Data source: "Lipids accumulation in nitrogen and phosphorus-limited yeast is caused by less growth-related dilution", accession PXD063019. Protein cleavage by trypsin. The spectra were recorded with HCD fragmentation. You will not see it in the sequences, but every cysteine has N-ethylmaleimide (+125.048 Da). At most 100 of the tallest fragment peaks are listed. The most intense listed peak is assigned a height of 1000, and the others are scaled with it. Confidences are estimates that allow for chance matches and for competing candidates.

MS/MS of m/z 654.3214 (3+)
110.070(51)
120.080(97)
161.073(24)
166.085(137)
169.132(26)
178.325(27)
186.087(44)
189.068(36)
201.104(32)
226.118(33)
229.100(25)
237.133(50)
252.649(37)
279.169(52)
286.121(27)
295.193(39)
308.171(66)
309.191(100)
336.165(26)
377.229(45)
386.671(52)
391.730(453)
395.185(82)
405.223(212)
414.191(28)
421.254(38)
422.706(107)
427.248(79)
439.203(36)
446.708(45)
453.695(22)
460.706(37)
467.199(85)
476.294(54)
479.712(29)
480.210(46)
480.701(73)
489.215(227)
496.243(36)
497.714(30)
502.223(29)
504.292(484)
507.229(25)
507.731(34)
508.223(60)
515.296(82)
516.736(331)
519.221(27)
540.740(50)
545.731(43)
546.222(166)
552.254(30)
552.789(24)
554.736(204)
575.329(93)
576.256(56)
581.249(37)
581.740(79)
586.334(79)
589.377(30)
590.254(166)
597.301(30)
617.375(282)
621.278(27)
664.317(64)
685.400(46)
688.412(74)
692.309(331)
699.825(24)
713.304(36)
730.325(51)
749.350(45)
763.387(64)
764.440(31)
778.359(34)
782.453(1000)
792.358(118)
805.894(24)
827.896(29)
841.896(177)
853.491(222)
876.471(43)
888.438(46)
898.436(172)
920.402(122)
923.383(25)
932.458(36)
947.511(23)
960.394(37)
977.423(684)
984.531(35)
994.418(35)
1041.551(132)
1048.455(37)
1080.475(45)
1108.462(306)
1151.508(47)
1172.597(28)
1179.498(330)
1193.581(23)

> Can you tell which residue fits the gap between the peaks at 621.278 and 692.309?
Between the peaks lies a gap of 71.031, matching alanine (A), for which the residue mass is 71.037.

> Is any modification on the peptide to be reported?
Modifications to report: none.

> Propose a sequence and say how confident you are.
  ANSGHPGAPMGMAPVAHVLF | 99%

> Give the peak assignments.
166.085: y1
279.169: y2
515.296: y4
586.334: y5
685.400: y6
782.453: y7
391.730: y7^2
853.491: y8
427.248: y8^2
984.531: y9
1041.551: y10
1172.597: y11
888.438: y18^2
186.087: b2
467.199: b5
621.278: b7
692.309: b8
395.185: b9^2
920.402: b10
460.706: b10^2
977.423: b11
489.215: b11^2
1108.462: b12
554.736: b12^2
1179.498: b13
590.254: b13^2
792.358: b17^2
841.896: b18^2
898.436: b19^2
386.671: b9-NH3^2
960.394: b11-NH3
480.210: b11-H2O^2
480.701: b11-NH3^2
545.731: b12-H2O^2
546.222: b12-NH3^2
581.249: b13-H2O^2
581.740: b13-NH3^2
439.203: a5
664.317: a8
1080.475: a12
1151.508: a13
161.073: internal-MG-CO
189.068: internal-MG
201.104: internal-PM-CO
226.118: internal-PGA
229.100: internal-PM
237.133: internal-HV
286.121: internal-PMG
308.171: internal-VAH
405.223: internal-PVAH
421.254: internal-AHVL
504.292: internal-PVAHV
617.375: internal-PVAHVL
110.070: Imm-H
120.080: Imm-F

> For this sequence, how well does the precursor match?
Error in ppm: -1.2 (calculated m/z 654.3222).

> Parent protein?
Transketolase (AAT19DRAFT_15631, A0A2T0A7S1, Rhodotorula toruloides), residues 27 to 46 (other genes whose proteins hold it: 2).